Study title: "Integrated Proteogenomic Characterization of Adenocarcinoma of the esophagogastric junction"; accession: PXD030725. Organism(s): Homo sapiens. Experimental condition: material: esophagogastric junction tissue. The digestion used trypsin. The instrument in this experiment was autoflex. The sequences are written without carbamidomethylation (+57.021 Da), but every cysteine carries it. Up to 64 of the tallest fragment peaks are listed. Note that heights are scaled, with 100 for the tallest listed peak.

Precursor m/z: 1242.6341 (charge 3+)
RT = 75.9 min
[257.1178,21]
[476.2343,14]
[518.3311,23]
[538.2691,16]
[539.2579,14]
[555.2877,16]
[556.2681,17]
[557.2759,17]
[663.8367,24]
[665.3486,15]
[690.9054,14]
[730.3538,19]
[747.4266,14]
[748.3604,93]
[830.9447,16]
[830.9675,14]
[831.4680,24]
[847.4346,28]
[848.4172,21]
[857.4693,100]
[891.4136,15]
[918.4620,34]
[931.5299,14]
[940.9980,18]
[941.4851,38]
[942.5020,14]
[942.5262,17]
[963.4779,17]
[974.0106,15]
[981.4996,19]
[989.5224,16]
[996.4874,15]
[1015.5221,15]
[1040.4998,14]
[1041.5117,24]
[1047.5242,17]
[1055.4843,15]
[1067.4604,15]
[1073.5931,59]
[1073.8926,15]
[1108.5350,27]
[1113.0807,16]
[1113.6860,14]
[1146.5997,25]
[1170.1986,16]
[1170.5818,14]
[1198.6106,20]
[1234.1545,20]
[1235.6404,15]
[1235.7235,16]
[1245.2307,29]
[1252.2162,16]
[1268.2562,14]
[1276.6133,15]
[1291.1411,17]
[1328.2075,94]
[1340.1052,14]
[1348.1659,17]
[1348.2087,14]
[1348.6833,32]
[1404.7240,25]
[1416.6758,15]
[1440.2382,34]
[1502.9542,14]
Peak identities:
* 748.3604 = b6+
* 918.4620 = b8+
* 1440.2382 = y28++
* 847.4346 = b7+
* 1146.5997 = b10+
* 1404.7240 = y27++
* 663.8367 = y12++
* 1198.6106 = y23++
* 730.3538 = b6-H2O+
* 940.9980 = y18++
* 1348.1659 = y26++
Ranked matches:
#1 YQQQTVVAIDLAGDETIPGSSLLPGHVQAYQEAVK [0.60]